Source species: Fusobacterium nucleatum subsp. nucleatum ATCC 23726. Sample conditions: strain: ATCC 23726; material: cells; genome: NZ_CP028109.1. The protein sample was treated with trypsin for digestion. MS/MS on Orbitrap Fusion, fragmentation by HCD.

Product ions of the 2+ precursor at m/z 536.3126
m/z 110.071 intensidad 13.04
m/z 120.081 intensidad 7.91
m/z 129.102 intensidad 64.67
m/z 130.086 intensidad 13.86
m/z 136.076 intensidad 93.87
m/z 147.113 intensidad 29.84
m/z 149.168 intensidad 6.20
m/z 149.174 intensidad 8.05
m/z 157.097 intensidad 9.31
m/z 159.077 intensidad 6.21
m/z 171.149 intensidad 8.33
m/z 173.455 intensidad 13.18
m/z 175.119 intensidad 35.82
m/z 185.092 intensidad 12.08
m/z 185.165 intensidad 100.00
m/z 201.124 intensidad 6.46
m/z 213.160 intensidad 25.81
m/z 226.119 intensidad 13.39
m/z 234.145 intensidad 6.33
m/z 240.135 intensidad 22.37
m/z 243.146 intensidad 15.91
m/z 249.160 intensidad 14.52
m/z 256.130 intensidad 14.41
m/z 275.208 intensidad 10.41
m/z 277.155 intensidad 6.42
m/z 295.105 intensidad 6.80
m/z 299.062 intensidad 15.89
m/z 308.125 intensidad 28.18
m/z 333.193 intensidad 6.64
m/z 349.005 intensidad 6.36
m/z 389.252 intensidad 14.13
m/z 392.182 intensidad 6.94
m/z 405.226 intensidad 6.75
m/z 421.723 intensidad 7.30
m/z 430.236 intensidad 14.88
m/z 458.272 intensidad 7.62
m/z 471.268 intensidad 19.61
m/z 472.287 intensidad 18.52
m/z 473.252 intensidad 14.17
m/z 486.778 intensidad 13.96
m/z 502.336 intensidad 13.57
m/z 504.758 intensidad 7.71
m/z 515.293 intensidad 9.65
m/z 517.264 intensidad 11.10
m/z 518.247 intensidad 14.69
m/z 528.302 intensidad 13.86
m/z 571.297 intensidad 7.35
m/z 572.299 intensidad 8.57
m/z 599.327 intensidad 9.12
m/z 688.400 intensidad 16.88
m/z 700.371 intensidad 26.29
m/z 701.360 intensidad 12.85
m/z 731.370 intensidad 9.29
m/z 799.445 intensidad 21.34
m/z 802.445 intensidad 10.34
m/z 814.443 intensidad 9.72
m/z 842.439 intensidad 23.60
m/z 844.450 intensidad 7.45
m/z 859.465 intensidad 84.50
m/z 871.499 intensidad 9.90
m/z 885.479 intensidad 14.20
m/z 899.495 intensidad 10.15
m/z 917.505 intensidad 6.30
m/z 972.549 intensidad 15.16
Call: VLGNGELNKK
Posterior probability: 99%
Modified residues: none; Molecular formula: C46H82N14O15; Calculated monoisotopic mass: 1070.6084 Da; Precursor mass error: +2.1 ppm; Matched intensity: 41%; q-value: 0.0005; Protein: Large ribosomal subunit protein uL15 (rplO, Q8RIH5); Observed mass: 1070.611 Da
What each peak is:
- 129.102: y1-18
- 130.086: y1-17
- 147.113: y1
- 185.165: a2
- 213.160: b2
- 275.208: y2
- 389.252: y3
- 421.723: y8-17^2+
- 430.236: y8^2+
- 486.778: y9^2+
- 502.336: y4
- 688.400: y6
- 802.445: y7
- 842.439: y8-17
- 859.465: y8
- 972.549: y9